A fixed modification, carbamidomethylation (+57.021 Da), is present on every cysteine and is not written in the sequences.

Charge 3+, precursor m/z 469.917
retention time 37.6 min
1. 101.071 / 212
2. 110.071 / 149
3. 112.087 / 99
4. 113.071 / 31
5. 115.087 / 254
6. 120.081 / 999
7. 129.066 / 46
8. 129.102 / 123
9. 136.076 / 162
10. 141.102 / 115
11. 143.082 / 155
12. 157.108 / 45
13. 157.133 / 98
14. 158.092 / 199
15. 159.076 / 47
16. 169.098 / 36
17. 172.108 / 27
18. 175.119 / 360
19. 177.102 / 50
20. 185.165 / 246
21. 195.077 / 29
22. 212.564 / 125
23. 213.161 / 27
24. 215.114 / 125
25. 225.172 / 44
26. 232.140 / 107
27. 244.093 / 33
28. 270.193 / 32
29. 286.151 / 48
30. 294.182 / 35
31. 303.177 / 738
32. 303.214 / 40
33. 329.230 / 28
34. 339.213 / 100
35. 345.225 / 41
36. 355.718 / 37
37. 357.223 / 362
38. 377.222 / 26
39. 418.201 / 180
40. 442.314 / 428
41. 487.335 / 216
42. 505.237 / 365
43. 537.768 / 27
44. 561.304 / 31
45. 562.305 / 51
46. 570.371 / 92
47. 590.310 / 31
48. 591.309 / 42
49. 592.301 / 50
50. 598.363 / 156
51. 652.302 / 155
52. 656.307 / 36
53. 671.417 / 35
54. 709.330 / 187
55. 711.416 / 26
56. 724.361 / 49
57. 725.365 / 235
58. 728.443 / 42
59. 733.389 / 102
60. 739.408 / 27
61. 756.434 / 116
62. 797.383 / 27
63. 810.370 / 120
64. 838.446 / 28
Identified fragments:
- 101.071: immonium Q
- 112.087: immonium R-NH3
- 120.081: immonium F
- 129.066: int. AG
- 157.108: y1-H2O
- 158.092: y1-NH3
- 159.076: int. TG
- 175.119: y1
- 215.114: y2-NH3
- 232.140: y2
- 244.093: int. DAG
- 270.193: b2
- 286.151: y3-NH3
- 303.177: y3
- 329.230: a3
- 339.213: b3-H2O
- 357.223: b3
- 418.201: y4
- 505.237: y5
- 570.371: a5
- 598.363: b5
- 652.302: y6
- 709.330: y7
- 728.443: a7
- 739.408: b7-NH3
- 756.434: b7
- 810.370: y8
Potential peptides:
1. RLSIQTGFSDAGR (99%)
Formula: C59H98N20O20
Theoretical neutral mass: 1406.7266 Da
Share of listed intensity explained: 61%
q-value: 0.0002
Measured neutral mass: 1406.729 Da

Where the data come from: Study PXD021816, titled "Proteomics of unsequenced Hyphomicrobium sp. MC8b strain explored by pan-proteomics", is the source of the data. The sample derives from Hyphomicrobium sp. MC8b. Proteins were proteolysed with trypsin. MS/MS acquired on Q Exactive HF.